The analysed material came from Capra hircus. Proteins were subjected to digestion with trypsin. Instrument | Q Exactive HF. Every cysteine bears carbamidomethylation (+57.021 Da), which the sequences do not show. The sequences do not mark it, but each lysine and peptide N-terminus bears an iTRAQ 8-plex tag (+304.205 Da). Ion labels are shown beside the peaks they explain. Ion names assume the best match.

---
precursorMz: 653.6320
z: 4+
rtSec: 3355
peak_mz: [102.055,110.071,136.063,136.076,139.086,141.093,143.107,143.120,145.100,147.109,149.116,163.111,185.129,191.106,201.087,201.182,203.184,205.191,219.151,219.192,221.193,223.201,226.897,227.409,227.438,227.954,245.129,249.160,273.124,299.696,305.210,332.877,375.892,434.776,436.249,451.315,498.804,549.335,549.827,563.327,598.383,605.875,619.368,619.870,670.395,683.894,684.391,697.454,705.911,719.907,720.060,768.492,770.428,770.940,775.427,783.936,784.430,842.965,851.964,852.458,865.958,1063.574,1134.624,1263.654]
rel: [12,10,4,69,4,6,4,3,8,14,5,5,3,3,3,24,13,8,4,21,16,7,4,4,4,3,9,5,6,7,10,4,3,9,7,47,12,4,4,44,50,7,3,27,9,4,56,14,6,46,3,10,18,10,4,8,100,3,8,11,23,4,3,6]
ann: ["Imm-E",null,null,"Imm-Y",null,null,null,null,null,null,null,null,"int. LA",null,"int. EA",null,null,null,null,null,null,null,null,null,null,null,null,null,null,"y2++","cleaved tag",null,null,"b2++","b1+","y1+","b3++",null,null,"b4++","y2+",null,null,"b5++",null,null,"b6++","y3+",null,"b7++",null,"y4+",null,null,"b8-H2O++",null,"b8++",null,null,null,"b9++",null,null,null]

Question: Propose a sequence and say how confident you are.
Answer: MKQELEAEYLAVFK - 0.90